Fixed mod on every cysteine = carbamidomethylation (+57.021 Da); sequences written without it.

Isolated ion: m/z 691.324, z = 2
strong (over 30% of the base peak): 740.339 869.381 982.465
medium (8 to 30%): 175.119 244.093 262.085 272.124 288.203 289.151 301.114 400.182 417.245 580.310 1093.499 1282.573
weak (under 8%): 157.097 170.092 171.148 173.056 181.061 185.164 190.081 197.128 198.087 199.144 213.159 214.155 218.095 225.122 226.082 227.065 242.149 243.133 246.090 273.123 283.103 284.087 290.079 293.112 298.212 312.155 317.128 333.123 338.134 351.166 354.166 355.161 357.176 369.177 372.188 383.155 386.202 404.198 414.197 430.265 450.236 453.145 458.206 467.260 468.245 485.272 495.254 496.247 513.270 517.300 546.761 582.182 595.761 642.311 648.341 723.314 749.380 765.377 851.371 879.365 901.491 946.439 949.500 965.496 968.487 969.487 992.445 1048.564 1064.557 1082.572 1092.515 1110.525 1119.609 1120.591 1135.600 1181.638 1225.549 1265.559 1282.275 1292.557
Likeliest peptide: VGDQIECYEIR
Reliability: 0.99
Modified residues: only the fixed ones
Theoretical neutral mass: 1380.6344 Da
Intensity explained: 71%
Backbone bonds with an ion: 10 of 10
Observed mass: 1380.633 Da
Assignments:
b2: 157.097
int(GD): 173.056
y1: 175.119
int(QI-CO): 214.155
int(IE-H2O): 225.122
int(QI): 242.149
int(IE): 243.133
int(DQ): 244.093
b3: 272.124
y2: 288.203
int(EC): 290.079
int(YE): 293.112
int(GDQ): 301.114
int(DQI): 357.176
a4: 372.188
b4-NH3: 383.155
b4: 400.182
int(GDQI): 414.197
y3: 417.245
int(ECY): 453.145
a5: 485.272
b5-H2O: 495.254
b5: 513.270
y8-H2O²⁺: 546.761
y4: 580.310
b6: 642.311
y5-NH3: 723.314
y5: 740.339
y6-H2O: 851.371
y6: 869.381
y7: 982.465
y8-H2O: 1092.515
y8-NH3: 1093.499
y8: 1110.525
y9: 1225.549
y10: 1282.573
Probable co-eluting peptide: NM(+15.99)AVSLTMSPSVK [z=2] - b2 262.085, b3 333.123, y4 430.265, y5 517.300, y6 648.341, y7 749.380, y9 949.500, y10 1048.564, y11 1119.609

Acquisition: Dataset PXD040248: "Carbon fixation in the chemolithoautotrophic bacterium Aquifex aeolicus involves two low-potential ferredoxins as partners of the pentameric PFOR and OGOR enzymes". The sample was obtained from Aquifex aeolicus. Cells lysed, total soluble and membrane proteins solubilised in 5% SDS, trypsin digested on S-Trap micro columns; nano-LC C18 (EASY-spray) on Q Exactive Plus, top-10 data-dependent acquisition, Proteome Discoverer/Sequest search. Sample conditions: strain: VF5; material: cells; medium: SME mineral medium with thiosulfate under H2/CO2; time: late exponential phase; extract: total protein extract (5% SDS), S-Trap digestion. Peptides were produced with trypsin as the protease. Fragmentation mode: HCD.